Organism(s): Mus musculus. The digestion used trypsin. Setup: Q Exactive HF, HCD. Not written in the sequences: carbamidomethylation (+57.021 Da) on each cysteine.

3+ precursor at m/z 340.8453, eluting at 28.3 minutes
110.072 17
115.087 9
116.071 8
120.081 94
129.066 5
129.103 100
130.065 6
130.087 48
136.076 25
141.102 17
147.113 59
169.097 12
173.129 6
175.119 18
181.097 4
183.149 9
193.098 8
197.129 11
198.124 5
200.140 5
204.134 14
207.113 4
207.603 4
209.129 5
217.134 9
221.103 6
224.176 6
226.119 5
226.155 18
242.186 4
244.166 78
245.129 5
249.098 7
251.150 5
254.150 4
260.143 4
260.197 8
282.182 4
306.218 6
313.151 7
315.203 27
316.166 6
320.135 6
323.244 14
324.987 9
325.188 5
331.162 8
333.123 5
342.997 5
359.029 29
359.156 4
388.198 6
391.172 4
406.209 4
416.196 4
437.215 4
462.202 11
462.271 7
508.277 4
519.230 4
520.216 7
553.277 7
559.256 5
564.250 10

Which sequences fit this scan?
- MKSDPFAPK	confident

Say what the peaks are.
F immonium: 120.081
y1-H2O: 129.103
y1-NH3: 130.087
y1: 147.113
y2-H2O: 226.155
y2: 244.166
b2: 260.143
internal KSD-H2O: 313.151
y3: 315.203
internal PFA: 316.166
internal KSD: 331.162
b4: 462.202
y4: 462.271
b5: 559.256

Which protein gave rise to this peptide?
Thyroid hormone receptor-associated protein 3 (Thrap3, Q569Z6), residues 385 to 393.